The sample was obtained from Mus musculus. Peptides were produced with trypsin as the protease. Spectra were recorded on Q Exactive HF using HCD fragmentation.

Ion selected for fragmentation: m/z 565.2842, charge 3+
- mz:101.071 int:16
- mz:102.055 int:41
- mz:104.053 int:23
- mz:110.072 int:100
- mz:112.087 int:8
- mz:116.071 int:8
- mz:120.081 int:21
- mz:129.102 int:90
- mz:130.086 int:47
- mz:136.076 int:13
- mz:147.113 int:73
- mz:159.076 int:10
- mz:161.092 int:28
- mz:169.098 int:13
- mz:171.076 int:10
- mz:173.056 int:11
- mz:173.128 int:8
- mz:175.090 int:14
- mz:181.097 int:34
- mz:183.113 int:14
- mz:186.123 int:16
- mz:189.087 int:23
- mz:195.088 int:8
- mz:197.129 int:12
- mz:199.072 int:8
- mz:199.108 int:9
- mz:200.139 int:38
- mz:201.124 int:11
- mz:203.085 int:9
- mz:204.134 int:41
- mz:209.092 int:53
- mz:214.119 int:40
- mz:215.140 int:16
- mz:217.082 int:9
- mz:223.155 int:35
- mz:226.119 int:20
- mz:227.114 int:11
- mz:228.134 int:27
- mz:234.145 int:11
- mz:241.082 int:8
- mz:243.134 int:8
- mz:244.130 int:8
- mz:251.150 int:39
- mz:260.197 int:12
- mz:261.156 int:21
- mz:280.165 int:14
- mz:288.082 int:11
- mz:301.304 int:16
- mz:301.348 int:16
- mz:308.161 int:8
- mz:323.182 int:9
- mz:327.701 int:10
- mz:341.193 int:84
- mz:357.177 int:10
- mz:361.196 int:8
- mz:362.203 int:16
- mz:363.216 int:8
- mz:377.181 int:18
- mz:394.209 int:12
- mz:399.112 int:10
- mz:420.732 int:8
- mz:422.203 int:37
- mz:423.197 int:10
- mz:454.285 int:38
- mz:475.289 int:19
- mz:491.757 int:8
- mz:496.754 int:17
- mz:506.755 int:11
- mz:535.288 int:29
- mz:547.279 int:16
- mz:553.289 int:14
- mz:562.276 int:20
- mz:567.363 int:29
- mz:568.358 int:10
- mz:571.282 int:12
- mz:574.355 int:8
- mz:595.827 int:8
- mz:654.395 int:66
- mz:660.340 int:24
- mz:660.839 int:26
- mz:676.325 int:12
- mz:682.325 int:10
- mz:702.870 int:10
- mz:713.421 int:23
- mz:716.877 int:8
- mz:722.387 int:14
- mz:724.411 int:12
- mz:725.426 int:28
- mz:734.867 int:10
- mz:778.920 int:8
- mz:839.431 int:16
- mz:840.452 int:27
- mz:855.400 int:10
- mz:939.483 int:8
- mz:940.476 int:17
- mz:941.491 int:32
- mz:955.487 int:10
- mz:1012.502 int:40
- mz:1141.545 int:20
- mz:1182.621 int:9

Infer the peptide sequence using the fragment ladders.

For the precursor at m/z 565.2842 in charge state 3+, the neutral mass is 1692.831 Da.

y series, read from the C-terminus, beginning at water plus a proton (19.018):
y1 147.113: +128.095 = K
y2 204.134: +57.021 = G
y3 341.193: +137.059 = H
y4 454.285: +113.092 = L/I
y5 567.363: +113.078 = L/I
y6 654.395: +87.032 = S
y7 725.426: +71.031 = A
y8 840.452: +115.026 = D
y9 955.487: +115.035 = D
y10 1012.502: +57.015 = G
y11 1141.545: +129.043 = E
Subtracting the last y ion from MH+: 552.29 = an open gap

These singly charged ions give only part of the sequence: [gap 552.29]EGDDASLLHGK. Any L could be I.

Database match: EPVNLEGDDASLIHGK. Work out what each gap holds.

552.29 = EPVNL (calculated 552.291)
Its calculated mass is 1692.832 Da, and the precursor gives 1692.831.

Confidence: high
Fragment ions: 110.072 immonium H, 129.102 y1-18, 341.193 y3, 147.113 y1, 654.395 y6, 209.092 b2-18, 130.086 y1-17, 102.055 a1, 204.134 y2, 1012.502 y10, 214.119 internal VN, 251.150 internal IH, 200.139 internal NL-28, 454.285 y4, 422.203 b4-18, 223.155 internal IH-28, 535.288 b5-18, 567.363 y5, 725.426 y7, 228.134 internal NL, 840.452 y8, 562.276 y11-18^2, 1141.545 y11, 186.123 y2-18, 215.140 internal LE-28, 183.113 internal SL-18, 553.289 b5, 197.129 internal PV, 676.325 y13-17^2, 571.282 y11^2, 506.755 y10^2, 201.124 internal SL, 288.082 internal GDD, 173.056 internal GD, 327.701 y6^2, 955.487 y9, 357.177 internal NLE, 159.076 internal AS, 199.108 a2, 323.182 y3-18, 420.732 y8^2, 308.161 b3-18, 195.088 internal HG, 173.128 internal SL-28, 243.134 internal LE, 363.216 y7^2